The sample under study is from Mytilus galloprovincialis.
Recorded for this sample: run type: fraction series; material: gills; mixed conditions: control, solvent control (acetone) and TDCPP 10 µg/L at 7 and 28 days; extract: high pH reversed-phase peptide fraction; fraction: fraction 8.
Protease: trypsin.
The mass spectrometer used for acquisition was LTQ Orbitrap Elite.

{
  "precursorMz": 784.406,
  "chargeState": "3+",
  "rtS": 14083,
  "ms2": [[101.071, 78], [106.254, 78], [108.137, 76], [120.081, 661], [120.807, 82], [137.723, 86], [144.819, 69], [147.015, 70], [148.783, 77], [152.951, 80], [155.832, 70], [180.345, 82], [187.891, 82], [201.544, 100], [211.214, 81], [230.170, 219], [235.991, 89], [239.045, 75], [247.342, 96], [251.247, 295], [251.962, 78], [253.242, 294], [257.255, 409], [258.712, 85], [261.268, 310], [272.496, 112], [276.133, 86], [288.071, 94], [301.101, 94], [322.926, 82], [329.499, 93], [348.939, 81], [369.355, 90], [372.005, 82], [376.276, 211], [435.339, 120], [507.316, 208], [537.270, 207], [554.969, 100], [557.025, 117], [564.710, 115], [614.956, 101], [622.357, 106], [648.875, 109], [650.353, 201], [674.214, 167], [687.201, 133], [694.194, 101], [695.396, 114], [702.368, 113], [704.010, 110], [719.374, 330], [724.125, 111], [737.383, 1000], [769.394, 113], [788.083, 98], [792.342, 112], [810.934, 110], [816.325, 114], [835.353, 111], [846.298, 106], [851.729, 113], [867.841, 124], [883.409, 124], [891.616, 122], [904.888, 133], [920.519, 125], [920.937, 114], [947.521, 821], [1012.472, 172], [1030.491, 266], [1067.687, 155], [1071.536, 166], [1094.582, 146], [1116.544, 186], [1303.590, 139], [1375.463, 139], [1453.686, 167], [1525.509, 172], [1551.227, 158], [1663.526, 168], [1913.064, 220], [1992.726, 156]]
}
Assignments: 376.276 y1 +K(+229.16), 507.316 y2 +M, 883.409 y5 +DTC(+57.02), 1030.491 y6 +F, 537.270 b2 +(+229.16)-FC(+57.02), 650.353 b3 +L, 737.383 b4 +S, 947.521 b6 +PI, 1094.582 b7 +F, 1012.472 y6-H2O, 719.374 b4-H2O, 622.357 a3, 101.071 imm. Q, 120.081 imm. F, 230.170 tag ion
Candidate: (+229.16)-FC(+57.02)LSPIFQVFDTC(+57.02)MK(+229.16) (almost certain, 99%)
Intensity explained: 36%
From protein: Elongation factor 2 (MGAL_10B026869, A0A8B6EYD8)
Residues: 276-290